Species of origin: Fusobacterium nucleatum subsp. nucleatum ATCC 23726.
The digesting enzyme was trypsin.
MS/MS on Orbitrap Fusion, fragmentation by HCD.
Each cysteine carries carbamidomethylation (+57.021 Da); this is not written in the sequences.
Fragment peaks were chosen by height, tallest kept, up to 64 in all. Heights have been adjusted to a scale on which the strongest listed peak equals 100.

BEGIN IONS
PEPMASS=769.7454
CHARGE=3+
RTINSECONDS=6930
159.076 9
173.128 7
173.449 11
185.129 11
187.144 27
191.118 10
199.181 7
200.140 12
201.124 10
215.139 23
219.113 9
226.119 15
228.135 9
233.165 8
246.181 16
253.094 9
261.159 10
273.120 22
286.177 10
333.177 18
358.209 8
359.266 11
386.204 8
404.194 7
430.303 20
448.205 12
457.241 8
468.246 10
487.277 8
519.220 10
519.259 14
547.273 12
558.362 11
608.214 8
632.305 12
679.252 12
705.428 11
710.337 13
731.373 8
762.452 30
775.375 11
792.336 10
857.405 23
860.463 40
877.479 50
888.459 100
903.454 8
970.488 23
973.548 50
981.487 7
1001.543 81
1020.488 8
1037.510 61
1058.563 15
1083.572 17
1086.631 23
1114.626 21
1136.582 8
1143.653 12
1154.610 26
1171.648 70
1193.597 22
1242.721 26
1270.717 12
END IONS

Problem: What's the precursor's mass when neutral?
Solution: In daltons, 2306.214, from (m/z − 1.00728) × 3.

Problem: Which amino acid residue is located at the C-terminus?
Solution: Lysine (K)

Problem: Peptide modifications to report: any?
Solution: Yes (deamidation on N14).

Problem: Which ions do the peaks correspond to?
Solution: 246.181 = y2, 359.266 = y3, 430.303 = y4, 558.362 = y5, 705.428 = y6, 762.452 = y7, 877.479 = y8, 1037.510 = y9, 519.259 = y9(2+), 1136.582 = y10, 1193.597 = y11, 219.113 = b2, 775.375 = b7, 888.459 = b8, 1001.543 = b9, 1114.626 = b10, 1171.648 = b11, 1270.717 = b12, 1020.488 = y9-NH3, 191.118 = a2, 860.463 = a8, 973.548 = a9, 1086.631 = a10, 1143.653 = a11, 1242.721 = a12, 185.129 = int(AL), 233.165 = int(FL-CO), 261.159 = int(FL), 404.194 = int(GFQA)

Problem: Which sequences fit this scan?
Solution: {"AFLDRDGLILGVCN(+0.98)GFQALVK": "almost certain"}

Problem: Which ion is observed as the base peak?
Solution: The ion b8 accounts for m/z 888.459: the first 8 residues (AFLDRDGL), charge 1+.

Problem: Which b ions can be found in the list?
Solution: b2, b7, b8, b9, b10, b11 and b12.

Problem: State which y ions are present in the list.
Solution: y2, y3, y4, y5, y6, y7, y8, y9, y10 and y11.

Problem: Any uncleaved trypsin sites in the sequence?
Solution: Missed cleavages: 1; C-terminal to R5.